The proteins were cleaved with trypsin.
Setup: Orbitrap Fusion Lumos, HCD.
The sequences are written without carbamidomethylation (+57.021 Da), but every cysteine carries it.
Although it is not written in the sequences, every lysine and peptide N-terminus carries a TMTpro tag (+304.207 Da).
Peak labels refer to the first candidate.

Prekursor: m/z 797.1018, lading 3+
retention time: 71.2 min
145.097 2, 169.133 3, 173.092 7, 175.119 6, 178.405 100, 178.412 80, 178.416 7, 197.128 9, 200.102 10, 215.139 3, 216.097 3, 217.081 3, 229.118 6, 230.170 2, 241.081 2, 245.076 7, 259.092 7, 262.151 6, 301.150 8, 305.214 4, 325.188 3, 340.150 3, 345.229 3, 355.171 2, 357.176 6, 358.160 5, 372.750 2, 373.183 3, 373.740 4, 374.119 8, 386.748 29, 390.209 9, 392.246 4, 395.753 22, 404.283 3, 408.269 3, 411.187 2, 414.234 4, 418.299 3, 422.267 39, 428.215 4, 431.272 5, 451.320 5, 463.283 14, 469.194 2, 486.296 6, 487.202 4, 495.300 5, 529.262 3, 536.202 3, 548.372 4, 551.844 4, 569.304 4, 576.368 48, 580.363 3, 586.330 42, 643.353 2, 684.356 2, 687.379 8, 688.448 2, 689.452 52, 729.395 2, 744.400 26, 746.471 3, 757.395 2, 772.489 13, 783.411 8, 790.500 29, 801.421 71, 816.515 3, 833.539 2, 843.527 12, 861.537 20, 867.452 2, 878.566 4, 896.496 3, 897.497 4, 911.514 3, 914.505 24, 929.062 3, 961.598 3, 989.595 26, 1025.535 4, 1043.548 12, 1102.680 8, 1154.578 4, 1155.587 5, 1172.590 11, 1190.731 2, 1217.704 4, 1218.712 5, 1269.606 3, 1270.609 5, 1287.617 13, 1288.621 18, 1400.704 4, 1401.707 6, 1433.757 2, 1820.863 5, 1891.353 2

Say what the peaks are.
m/z 175.119: y1 +R
m/z 262.151: y2 +S
m/z 390.209: y3 +Q
m/z 586.330: y5 +PV
m/z 687.379: y6 +T
m/z 744.400: y7 +G
m/z 801.421: y8 +G
m/z 914.505: y9 +L
m/z 1043.548: y10 +E
m/z 1172.590: y11 +E
m/z 1287.617: y12 +D
m/z 1400.704: y13 +L
m/z 392.246: b1 +S
m/z 463.283: b2 +A
m/z 576.368: b3 +I
m/z 689.452: b4 +L
m/z 790.500: b5 +T
m/z 861.537: b6 +A
m/z 989.595: b7 +Q
m/z 1102.680: b8 +L
m/z 1217.704: b9 +D
m/z 373.183: y3-17
m/z 569.304: y5-17
m/z 783.411: y8-18
m/z 896.496: y9-18
m/z 1025.535: y10-18
m/z 1154.578: y11-18
m/z 1269.606: y12-18
m/z 772.489: b5-18
m/z 843.527: b6-18
m/z 548.372: a3
m/z 833.539: a6
m/z 961.598: a7
m/z 145.097: internal-TA-28
m/z 169.133: internal-PV-28
m/z 173.092: internal-TA
m/z 197.128: internal-PV
m/z 200.102: internal-AQ
m/z 215.139: internal-LT
m/z 216.097: internal-QS
m/z 217.081: internal-DE-28
m/z 229.118: internal-LD
m/z 241.081: internal-EE-18
m/z 245.076: internal-DE
m/z 259.092: internal-EE
m/z 301.150: internal-TAQ
m/z 325.188: internal-PVQ
m/z 340.150: internal-LDE-18
m/z 357.176: internal-QLD
m/z 358.160: internal-LDE
m/z 374.119: internal-DEE
m/z 414.234: internal-LTAQ
m/z 428.215: internal-AQLD
m/z 487.202: internal-LDEE
m/z 305.214: cleaved tag
m/z 1155.587: y11-18+i
m/z 1218.712: b9+i
m/z 1270.609: y12-18+i
m/z 1288.621: y12+i
m/z 1401.707: y13+i

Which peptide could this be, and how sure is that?
SAILTAQLDEELGGTPVQSR
Probability: 0.99